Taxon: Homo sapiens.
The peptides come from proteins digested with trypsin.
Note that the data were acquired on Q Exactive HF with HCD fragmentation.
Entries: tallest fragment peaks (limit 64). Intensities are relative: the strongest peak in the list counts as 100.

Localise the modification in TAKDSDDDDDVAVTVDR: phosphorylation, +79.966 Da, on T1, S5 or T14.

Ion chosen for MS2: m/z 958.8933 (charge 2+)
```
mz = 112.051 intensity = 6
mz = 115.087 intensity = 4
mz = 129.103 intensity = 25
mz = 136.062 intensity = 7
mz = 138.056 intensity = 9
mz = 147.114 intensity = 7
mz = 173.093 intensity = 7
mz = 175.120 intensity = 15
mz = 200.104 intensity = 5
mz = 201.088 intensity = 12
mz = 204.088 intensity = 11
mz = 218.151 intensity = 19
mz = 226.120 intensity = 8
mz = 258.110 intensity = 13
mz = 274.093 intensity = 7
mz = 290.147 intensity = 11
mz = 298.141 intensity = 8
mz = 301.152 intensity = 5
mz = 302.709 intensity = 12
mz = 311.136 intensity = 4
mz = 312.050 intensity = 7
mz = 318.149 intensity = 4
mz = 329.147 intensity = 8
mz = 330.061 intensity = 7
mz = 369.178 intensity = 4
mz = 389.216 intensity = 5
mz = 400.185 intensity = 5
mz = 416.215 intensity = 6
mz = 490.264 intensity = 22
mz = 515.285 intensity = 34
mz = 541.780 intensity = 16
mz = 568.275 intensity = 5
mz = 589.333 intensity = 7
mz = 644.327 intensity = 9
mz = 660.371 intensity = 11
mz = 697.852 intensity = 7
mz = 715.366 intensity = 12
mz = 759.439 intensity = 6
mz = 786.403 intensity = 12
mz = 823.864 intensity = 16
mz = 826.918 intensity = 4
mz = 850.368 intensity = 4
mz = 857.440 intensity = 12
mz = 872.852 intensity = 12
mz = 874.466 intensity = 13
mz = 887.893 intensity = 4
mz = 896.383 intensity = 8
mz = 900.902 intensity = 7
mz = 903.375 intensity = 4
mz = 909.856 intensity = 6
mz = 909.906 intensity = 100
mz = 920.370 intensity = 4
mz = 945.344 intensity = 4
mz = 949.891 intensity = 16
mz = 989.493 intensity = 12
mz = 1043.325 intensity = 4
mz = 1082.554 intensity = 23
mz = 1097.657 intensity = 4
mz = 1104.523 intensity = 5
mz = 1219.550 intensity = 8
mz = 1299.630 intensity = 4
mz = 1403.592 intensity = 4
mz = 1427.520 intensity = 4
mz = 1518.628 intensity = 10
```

S5 bears the modification, and the peptide is TAKDS[Phospho]DDDDDVAVTVDR. Take b_2+ at 173.093, b_4+ at 416.215 and y_15++ at 872.852: this evidence fits S5 and not T1. The site that agrees with y_4+ at 490.264, y_8+ at 874.466 and y_9+ at 989.493 is S5 and not T14.

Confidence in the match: high, 99%
Peak labels: y_1+ (175.120), y_2+ (290.147), y_3+ (389.216), y_4+ (490.264), y_5+ (589.333), y_6+ (660.371), y_7+ (759.439), y_8+ (874.466), y_9+ (989.493), y_10+ (1104.523), y_11+ (1219.550), y_15++ (872.852), b_2+ (173.093), b_4+ (416.215), b_9+ (1043.325), b_13+ (1427.520), y_8-NH3+ (857.440), y_13-H3PO4+ (1403.592), y_14-H3PO4+ (1518.628), y_15-H3PO4++ (823.864), b_9-H3PO4+ (945.344), precursor-H3PO4++ (909.906), precursor-H2O++ (949.891)